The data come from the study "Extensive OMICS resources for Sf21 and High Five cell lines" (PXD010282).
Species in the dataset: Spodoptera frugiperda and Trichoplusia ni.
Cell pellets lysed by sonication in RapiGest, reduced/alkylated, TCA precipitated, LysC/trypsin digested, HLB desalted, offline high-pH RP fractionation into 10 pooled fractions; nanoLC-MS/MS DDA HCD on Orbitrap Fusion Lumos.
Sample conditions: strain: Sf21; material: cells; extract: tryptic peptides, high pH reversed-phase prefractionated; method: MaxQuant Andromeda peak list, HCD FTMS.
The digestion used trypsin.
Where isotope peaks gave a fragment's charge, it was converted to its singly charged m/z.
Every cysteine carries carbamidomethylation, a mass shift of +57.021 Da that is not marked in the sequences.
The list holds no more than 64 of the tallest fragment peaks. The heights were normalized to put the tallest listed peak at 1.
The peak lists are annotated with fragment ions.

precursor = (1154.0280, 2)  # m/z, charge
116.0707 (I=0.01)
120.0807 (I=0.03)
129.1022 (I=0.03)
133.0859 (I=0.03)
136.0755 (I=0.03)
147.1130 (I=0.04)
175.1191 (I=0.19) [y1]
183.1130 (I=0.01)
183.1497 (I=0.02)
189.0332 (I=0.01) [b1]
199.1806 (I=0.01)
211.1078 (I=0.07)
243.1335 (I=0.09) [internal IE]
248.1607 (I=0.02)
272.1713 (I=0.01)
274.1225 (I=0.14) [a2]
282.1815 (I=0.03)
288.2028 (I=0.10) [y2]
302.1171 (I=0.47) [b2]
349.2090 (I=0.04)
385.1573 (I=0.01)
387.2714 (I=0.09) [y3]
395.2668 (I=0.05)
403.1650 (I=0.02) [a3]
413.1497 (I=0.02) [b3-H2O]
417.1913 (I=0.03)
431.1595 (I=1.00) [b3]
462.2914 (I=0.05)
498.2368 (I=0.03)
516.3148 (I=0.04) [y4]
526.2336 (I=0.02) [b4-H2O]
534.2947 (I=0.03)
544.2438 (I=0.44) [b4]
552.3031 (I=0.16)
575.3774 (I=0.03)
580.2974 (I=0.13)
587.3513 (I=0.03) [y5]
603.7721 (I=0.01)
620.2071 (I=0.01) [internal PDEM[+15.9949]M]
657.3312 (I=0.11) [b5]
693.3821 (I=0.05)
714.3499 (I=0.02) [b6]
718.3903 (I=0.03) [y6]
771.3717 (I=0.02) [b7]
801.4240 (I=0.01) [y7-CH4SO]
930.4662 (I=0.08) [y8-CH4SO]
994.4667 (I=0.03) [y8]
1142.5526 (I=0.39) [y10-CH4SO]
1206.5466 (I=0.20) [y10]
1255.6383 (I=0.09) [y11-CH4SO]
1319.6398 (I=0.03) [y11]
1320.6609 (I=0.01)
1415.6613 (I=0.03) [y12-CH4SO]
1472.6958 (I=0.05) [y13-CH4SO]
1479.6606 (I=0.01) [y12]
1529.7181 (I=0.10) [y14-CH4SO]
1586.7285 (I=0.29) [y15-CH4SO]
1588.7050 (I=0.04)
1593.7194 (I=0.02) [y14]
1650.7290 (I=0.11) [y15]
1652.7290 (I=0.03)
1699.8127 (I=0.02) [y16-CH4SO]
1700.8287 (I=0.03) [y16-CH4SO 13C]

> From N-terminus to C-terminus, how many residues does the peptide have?
The peptide is 20 residues long.

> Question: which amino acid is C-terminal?
Arginine (R).

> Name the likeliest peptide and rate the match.
[+27.9949]-CIELLGGGCLPDEM[+15.9949]MAEVLR - 85%